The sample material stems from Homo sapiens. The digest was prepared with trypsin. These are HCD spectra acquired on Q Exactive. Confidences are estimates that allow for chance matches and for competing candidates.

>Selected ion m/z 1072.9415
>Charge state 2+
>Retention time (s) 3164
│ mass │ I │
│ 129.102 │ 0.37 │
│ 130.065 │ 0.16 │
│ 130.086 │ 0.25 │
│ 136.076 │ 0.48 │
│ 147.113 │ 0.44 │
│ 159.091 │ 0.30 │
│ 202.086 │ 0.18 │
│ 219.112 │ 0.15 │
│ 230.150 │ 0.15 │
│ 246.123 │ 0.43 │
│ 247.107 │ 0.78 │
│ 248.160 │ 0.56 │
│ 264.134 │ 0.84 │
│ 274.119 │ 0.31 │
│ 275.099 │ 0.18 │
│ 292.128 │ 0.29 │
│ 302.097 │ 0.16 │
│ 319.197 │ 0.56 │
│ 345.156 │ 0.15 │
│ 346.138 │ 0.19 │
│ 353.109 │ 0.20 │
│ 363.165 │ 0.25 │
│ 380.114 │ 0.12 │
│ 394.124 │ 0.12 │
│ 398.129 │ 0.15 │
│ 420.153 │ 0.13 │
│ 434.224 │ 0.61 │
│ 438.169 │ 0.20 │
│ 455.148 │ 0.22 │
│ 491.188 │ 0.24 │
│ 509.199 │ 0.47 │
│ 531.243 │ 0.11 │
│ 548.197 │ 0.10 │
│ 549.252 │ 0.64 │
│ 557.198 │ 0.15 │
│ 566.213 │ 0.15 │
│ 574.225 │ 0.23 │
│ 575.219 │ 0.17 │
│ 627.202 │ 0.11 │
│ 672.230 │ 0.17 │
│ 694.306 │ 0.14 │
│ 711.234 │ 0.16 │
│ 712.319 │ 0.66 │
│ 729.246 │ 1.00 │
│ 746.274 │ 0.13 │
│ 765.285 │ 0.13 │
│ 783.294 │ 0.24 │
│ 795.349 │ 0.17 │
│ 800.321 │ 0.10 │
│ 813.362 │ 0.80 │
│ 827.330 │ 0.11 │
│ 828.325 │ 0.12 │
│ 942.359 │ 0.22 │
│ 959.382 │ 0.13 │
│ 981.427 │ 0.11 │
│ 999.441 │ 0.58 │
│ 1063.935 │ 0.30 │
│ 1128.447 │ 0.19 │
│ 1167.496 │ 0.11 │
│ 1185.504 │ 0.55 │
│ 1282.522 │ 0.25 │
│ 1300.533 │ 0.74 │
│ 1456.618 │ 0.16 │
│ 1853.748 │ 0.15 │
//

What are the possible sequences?
[-17.0265]-QYANDNGVDGEWTYDDATK - 0.99

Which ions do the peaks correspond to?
[(729.246, "b7-NH3"), (813.362, "y7"), (247.107, "a2"), (1300.533, "y11"), (712.319, "y6"), (549.252, "y5"), (434.224, "y4"), (999.441, "y8"), (248.160, "y2"), (319.197, "y3"), (1185.504, "y10"), (136.076, "immonium Y"), (147.113, "y1"), (129.102, "y1-H2O"), (159.091, "immonium W"), (1063.935, "prec-H2O++"), (130.086, "y1-NH3"), (1282.522, "y11-H2O"), (942.359, "b9-H2O"), (346.138, "b3"), (275.099, "b2"), (672.230, "b6-NH3"), (795.349, "y7-H2O"), (302.097, "internal DGE"), (1456.618, "y13"), (557.198, "b5-H2O"), (1853.748, "y17-NH3"), (230.150, "y2-H2O"), (694.306, "y6-H2O"), (746.274, "b7"), (394.124, "internal YDD"), (827.330, "b8-H2O"), (1167.496, "y10-H2O"), (531.243, "y5-H2O"), (981.427, "y8-H2O")]

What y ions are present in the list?
y1, y2, y3, y4, y5, y6, y7, y8, y10, y11 and y13.

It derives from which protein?
Immunoglobulin G-binding protein G (spg, P06654, Streptococcus sp.), residues 258 to 276.